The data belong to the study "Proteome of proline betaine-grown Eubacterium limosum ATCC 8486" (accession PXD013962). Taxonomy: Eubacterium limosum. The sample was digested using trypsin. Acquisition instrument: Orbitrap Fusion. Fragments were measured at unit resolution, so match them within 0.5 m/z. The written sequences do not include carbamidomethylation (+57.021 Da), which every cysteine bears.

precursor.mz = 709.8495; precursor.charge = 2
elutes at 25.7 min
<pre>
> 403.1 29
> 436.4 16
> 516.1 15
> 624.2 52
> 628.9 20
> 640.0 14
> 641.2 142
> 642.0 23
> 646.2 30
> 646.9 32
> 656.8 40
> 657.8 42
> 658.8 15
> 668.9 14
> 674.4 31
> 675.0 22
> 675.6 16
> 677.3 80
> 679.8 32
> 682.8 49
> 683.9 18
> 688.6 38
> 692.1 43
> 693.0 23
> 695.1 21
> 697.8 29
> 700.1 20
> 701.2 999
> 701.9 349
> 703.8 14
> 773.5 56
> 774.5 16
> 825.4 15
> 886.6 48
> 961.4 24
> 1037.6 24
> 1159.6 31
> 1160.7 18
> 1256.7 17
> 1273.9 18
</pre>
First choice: QMCLLAHEAFAK
P(correct): 90%
Runners-up: none in contention
Formula: C62H99N17O17S2
Monoisotopic mass: 1417.6846 Da
Explained intensity: 49%
Backbone bonds with an ion: 3 of 11
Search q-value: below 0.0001
What each peak is:
  403.1 b3-NH3
  646.2 b5
  701.2 parent-H2O²⁺
  773.5 y7
  774.5 y7 M+1
  886.6 y8
  1037.6 b9-NH3
  1159.6 y10
  1160.7 y10 M+1